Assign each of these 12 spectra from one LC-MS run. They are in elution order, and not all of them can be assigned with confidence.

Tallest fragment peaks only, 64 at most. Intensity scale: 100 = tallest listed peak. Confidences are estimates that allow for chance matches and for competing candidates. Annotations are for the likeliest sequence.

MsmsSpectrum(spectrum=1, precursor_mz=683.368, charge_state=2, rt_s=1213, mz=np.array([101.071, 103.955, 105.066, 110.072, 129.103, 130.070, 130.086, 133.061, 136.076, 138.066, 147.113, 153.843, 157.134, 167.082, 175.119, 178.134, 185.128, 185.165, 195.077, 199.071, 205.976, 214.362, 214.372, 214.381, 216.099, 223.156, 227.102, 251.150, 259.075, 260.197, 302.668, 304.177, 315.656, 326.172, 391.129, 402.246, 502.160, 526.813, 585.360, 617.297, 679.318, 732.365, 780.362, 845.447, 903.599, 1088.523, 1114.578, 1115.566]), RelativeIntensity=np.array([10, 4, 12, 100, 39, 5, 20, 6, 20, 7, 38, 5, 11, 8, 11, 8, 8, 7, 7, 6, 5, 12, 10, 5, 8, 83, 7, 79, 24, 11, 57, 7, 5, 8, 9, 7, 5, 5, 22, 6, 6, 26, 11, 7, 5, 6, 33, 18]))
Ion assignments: {"y1 +K": 147.113, "y2 +L": 260.197, "y5 +PEV": 585.360, "y10": 1114.578, "b2 +HL": 251.150, "b6": 679.318, "b7 +T": 780.362, "y1-H2O": 129.103, "y1-NH3": 130.086, "b3-H2O": 304.177, "a2": 223.156, "int LA-CO": 157.134, "int LA": 185.128, "int NT": 216.099, "int PE": 227.102, "int PEV": 326.172, "immonium H": 110.072}
Interpretation: HLAENNTPEVLK isolated at M+1
Certainty: probable
Intensity explained: 60%

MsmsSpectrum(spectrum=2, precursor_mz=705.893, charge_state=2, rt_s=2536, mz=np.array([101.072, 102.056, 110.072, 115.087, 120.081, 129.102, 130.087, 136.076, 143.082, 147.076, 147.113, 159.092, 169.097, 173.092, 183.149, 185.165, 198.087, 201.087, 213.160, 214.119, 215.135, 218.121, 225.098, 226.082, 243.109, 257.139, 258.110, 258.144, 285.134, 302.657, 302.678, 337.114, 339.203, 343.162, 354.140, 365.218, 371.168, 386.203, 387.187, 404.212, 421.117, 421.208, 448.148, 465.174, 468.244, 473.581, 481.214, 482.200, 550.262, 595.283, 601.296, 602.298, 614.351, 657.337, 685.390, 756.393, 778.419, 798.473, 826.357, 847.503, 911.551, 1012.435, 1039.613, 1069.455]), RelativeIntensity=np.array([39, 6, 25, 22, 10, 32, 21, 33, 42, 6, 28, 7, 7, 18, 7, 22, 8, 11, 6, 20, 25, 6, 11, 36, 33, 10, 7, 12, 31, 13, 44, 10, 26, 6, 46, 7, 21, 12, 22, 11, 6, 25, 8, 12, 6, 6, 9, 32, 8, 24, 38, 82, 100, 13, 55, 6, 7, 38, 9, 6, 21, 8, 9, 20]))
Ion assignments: {"y1 +K": 147.113, "y3 +QE": 404.212, "y5 +PI": 614.351, "y6 +A": 685.390, "y7 +L": 798.473, "y8 +L": 911.551, "y9 +Q": 1039.613, "b2 +QN": 243.109, "b3 +Q": 371.168, "y1-H2O": 129.102, "y1-NH3": 130.087, "y2-H2O": 258.144, "y3-H2O": 386.203, "y3-NH3": 387.187, "b2-H2O": 225.098, "b2-NH3": 226.082, "b3-NH3": 354.140, "b4-H2O": 481.214, "b4-NH3": 482.200, "b5-NH3": 595.283, "b7-H2O": 778.419, "a1": 101.072, "int AP": 169.097, "int QE": 258.110, "int PIQ": 339.203, "int PIQE": 468.244, "immonium E": 102.056}
Interpretation: QNQQLLAPIQEK isolated at M+1
Certainty: secure
Intensity explained: 51%

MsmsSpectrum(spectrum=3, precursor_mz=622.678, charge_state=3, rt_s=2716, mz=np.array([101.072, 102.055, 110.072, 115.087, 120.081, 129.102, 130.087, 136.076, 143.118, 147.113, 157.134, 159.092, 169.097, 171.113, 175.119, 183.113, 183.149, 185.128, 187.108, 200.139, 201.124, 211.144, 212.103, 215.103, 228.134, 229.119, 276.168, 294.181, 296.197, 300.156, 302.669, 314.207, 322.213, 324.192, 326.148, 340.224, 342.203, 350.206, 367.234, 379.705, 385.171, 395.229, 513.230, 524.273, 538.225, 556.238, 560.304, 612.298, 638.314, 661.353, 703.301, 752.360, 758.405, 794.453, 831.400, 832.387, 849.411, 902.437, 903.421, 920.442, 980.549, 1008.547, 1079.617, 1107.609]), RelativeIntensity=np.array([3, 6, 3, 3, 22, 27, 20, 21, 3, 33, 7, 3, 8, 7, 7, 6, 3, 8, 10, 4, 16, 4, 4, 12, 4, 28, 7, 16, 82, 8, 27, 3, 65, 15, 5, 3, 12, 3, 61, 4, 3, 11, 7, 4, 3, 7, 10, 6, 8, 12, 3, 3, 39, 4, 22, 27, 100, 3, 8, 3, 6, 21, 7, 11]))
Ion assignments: {"y1 +K": 147.113, "y5": 560.304, "y6 +T": 661.353, "y7 +P": 758.405, "y7^2": 379.705, "b2 +VD": 215.103, "b9": 1008.547, "b10 +V": 1107.609, "y1-H2O": 129.102, "y1-NH3": 130.087, "a2": 187.108, "a9": 980.549, "a10": 1079.617, "immonium Q": 101.072, "immonium E": 102.055}
Interpretation: VDNLERPIAVPTGEQVK isolated at M+1
Certainty: probable
Intensity explained: 24%

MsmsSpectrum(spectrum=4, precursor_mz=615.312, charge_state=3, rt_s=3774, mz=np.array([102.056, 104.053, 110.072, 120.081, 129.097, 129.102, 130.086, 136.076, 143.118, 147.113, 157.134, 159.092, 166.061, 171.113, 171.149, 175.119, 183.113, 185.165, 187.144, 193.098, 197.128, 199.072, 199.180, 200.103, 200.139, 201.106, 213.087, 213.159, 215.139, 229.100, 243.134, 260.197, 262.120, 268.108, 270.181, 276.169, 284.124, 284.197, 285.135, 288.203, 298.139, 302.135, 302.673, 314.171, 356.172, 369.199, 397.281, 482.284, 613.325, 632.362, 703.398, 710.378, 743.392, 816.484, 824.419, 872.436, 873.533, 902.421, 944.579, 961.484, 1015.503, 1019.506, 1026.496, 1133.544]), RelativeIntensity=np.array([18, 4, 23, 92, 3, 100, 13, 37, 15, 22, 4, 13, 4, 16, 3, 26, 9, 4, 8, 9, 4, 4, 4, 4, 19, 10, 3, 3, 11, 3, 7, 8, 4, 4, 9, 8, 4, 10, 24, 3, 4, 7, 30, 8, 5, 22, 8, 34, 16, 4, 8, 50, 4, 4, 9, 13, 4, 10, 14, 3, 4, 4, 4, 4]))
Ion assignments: {"y1 +R": 175.119, "y3 +GH": 369.199, "y4 +L": 482.284, "y5 +M": 613.325, "y6 +P": 710.378, "y7 +N": 824.419, "b2 +AK": 200.139, "b7": 743.392, "b8 +E": 872.436, "b9 +F": 1019.506, "b10 +N": 1133.544, "b2-NH3": 183.113, "int VDS-H2O": 284.124, "int VDS": 302.135, "immonium E": 102.056, "immonium M": 104.053, "immonium H": 110.072, "immonium F": 120.081}
Interpretation: AKVDSLEEFNPMLGHR isolated at M+1
Certainty: secure
Intensity explained: 42%

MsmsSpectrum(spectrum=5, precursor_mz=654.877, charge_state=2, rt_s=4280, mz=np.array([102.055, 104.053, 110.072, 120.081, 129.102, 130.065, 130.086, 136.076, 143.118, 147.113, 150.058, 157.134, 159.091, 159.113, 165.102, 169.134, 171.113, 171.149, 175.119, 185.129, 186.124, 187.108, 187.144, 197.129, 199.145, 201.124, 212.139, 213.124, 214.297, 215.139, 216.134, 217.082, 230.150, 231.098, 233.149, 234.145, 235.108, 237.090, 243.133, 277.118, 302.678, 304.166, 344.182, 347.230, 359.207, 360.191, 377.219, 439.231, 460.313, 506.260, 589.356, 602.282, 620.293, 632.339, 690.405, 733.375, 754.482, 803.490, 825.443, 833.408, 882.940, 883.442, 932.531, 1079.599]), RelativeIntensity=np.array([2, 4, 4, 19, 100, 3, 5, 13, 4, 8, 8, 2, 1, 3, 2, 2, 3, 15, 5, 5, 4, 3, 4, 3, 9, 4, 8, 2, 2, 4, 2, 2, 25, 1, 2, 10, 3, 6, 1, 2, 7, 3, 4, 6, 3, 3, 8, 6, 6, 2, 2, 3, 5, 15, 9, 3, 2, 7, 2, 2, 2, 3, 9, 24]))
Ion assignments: {"y1 +K": 147.113, "y2 +S": 234.145, "y3 +L": 347.230, "y4 +I": 460.313, "y5 +E": 589.356, "y8 +ISE[Methyl]": 932.531, "y9 +F": 1079.599, "b2 +KT": 230.150, "b3 +F": 377.219, "y1-H2O": 129.102, "y1-NH3": 130.086, "y2-H2O": 216.134, "b2-H2O": 212.139, "b2-NH3": 213.124, "b3-H2O": 359.207, "b3-NH3": 360.191, "int ISE[Methyl]": 344.182, "immonium E": 102.055, "immonium F": 120.081}
Interpretation: KTFISE[Methyl]EILSK
Certainty: favoured
Other contenders: KTFISEE[Methyl]ILSK - outside chance
Too few site-determining ions to place the modification firmly.

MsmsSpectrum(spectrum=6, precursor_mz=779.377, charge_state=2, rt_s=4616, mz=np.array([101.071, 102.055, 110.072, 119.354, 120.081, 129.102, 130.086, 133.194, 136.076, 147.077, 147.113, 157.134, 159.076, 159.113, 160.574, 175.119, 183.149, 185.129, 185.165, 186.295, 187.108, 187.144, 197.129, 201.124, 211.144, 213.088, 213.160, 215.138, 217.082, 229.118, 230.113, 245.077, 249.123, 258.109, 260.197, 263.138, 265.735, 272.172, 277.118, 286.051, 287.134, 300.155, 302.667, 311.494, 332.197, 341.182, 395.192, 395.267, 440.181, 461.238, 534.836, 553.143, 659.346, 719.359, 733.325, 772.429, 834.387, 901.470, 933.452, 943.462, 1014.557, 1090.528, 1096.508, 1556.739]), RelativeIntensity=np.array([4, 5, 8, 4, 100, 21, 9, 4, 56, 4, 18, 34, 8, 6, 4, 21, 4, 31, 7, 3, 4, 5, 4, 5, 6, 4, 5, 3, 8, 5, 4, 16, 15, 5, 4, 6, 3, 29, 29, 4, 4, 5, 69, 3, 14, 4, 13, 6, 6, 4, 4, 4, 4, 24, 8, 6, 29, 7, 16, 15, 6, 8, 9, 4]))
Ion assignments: {"y1 +K": 147.113, "y2 +L": 260.197, "y7": 719.359, "y8 +D": 834.387, "y9 +V": 933.452, "y10 +Y": 1096.508, "b2 +AL": 185.129, "b3 +F": 332.197, "b4 +E": 461.238, "y1-H2O": 129.102, "y1-NH3": 130.086, "a2": 157.134, "precursor": 1556.739, "int GT": 159.076, "int TD": 217.082, "int DE": 245.077, "int FE-CO": 249.123, "int YV": 263.138, "int FE": 277.118, "int FEY": 440.181, "immonium E": 102.055, "immonium F": 120.081, "immonium Y": 136.076}
Interpretation: ALFEYVDGGTDELK isolated at M+1
Certainty: secure
Intensity explained: 59%

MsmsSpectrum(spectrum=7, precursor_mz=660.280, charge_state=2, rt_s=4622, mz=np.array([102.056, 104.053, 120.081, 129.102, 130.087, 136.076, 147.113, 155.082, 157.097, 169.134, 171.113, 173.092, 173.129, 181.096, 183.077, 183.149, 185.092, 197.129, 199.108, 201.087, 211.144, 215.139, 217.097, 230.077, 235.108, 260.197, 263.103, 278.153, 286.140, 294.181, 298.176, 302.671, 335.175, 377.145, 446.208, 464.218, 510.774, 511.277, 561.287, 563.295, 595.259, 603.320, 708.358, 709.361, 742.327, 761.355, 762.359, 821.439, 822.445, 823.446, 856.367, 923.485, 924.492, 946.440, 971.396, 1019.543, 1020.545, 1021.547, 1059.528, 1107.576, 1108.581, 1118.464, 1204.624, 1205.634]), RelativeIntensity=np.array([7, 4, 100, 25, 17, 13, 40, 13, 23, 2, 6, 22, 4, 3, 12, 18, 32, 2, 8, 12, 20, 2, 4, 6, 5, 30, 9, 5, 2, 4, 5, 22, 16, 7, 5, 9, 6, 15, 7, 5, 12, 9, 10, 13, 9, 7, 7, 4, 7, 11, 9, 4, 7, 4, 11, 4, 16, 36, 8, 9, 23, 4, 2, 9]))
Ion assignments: {"y1 +K": 147.113, "y2 +M": 278.153, "y3 +G": 335.175, "y4 +E": 464.218, "y5 +M": 595.259, "y6 +F": 742.327, "y7 +N": 856.367, "y8 +D": 971.396, "y9 +F": 1118.464, "b2 +EA": 201.087, "y1-H2O": 129.102, "y1-NH3": 130.087, "y4-H2O": 446.208, "b2-H2O": 183.077, "a1": 102.056, "a2": 173.092, "int FDN": 377.145, "immonium M": 104.053, "immonium F": 120.081}
Interpretation: EAFDNFMEGMK isolated at M+1
Certainty: secure
Intensity explained: 42%

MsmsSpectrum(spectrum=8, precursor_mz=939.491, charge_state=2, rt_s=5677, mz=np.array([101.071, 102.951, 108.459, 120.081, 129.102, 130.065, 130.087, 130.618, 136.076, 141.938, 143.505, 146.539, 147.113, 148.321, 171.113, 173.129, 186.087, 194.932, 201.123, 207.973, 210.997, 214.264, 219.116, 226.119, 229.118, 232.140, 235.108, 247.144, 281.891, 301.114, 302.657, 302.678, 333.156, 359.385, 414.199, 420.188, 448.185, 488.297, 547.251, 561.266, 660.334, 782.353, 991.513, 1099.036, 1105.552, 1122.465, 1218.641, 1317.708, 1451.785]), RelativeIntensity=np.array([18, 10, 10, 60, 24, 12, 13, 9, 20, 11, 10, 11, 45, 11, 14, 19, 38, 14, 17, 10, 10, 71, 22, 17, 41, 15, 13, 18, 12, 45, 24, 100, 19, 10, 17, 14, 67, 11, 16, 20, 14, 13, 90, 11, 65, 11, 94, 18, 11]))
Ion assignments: nothing assigned
Interpretation: no reliable match

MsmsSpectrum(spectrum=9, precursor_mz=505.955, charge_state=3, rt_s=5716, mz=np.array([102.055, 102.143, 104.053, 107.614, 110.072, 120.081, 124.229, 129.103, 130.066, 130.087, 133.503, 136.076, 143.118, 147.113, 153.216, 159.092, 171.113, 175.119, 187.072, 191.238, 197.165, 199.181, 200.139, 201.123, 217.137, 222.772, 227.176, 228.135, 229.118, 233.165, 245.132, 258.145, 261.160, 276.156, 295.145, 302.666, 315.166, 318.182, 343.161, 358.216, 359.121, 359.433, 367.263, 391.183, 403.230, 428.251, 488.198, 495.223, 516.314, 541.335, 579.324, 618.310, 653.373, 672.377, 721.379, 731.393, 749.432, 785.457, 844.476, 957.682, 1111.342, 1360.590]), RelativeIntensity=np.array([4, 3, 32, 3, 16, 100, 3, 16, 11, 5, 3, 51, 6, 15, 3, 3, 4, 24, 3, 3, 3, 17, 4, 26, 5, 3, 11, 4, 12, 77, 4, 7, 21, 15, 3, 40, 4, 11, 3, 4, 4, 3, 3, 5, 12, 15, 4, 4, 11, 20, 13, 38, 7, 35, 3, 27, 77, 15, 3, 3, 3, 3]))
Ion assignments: nothing assigned
Interpretation: unidentified

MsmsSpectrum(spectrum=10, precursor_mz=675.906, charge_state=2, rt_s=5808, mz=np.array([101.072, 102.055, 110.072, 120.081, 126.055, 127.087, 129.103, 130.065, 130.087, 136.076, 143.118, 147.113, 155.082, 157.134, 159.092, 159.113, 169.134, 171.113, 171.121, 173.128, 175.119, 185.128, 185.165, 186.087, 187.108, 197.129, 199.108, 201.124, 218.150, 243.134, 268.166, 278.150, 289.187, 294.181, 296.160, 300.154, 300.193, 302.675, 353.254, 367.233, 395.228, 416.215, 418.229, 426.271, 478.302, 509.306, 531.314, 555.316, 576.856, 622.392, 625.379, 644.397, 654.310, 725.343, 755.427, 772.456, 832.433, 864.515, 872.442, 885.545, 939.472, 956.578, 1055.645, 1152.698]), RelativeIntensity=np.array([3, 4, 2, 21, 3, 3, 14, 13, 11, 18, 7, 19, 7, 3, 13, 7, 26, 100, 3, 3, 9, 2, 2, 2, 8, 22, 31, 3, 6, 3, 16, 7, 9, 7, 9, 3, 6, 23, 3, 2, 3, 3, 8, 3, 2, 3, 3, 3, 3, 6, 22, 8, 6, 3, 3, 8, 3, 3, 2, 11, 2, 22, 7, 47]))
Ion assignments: {"y1 +K": 147.113, "y2 +A": 218.150, "y3 +A": 289.187, "y4 +E": 418.229, "y5 +L": 531.314, "y6 +L": 644.397, "y7 +Q": 772.456, "y8 +I": 885.545, "y9 +A": 956.578, "y10 +V": 1055.645, "y11 +P": 1152.698, "y11^2": 576.856, "y12^2 +P": 625.379, "b2 +TP": 199.108, "b3 +P": 296.160, "b4 +V": 395.228, "y1-H2O": 129.103, "y1-NH3": 130.087, "y2-NH3": 201.124, "y7-NH3": 755.427, "b3-H2O": 278.150, "a2": 171.113, "a3": 268.166, "a4": 367.233, "int AI-CO": 157.134, "int PV-CO": 169.134, "int AI": 185.128, "int PV": 197.129, "int LE": 243.134, "int PPV": 294.181, "int AIQL": 426.271, "int PPVAI": 478.302, "int PVAIQ": 509.306, "int PVAIQL": 622.392, "immonium Q": 101.072, "immonium E": 102.055}
Interpretation: TPPVAIQLLEAAK
Certainty: favoured

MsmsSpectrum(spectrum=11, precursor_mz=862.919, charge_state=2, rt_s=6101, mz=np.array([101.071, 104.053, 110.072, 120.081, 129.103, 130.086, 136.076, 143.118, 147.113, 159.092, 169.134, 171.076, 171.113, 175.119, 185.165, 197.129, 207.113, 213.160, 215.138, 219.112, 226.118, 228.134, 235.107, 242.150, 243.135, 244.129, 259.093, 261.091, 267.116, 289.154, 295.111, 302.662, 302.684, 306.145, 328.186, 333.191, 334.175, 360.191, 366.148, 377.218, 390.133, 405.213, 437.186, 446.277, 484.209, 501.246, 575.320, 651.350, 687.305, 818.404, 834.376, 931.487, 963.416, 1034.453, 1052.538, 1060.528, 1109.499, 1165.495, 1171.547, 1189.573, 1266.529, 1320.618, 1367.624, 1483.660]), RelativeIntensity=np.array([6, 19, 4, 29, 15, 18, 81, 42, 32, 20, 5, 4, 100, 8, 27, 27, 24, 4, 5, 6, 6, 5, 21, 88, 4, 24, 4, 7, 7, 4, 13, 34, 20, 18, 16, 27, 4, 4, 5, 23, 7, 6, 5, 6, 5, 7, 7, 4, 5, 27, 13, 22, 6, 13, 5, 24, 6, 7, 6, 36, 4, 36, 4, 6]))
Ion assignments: nothing assigned
Interpretation: unidentified

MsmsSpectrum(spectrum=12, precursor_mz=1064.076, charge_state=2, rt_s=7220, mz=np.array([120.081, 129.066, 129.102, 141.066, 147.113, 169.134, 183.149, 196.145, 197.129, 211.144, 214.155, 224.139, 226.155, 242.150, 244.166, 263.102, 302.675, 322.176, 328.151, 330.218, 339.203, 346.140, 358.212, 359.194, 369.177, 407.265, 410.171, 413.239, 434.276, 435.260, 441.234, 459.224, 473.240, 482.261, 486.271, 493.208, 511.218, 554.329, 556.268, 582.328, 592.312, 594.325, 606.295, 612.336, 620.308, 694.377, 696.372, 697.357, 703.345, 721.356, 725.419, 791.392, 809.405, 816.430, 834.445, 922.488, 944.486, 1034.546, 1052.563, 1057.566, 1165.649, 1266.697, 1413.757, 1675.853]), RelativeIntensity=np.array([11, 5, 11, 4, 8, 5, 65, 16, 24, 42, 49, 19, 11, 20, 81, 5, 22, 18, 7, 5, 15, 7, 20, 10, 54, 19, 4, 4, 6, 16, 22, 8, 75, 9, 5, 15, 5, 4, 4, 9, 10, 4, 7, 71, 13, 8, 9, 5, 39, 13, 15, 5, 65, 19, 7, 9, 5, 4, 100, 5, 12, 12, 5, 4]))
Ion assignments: nothing assigned
Interpretation: unidentified

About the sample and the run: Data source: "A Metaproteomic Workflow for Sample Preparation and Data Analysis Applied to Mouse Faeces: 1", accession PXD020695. Methodological study of metaproteomics on mouse faeces, assessing sample preparation (with or without low speed centrifugation to remove debris) and data analysis strategies such as metagenome-derived versus single-organism databases and one- versus two-step searches. Metaproteome results are compared with metagenome taxonomy and function. Conditions of this sample: organism: mouse gut metagenome; material: faeces. Enzymatic digestion was performed using trypsin. Which instrument and fragmentation? Q Exactive HF and HCD.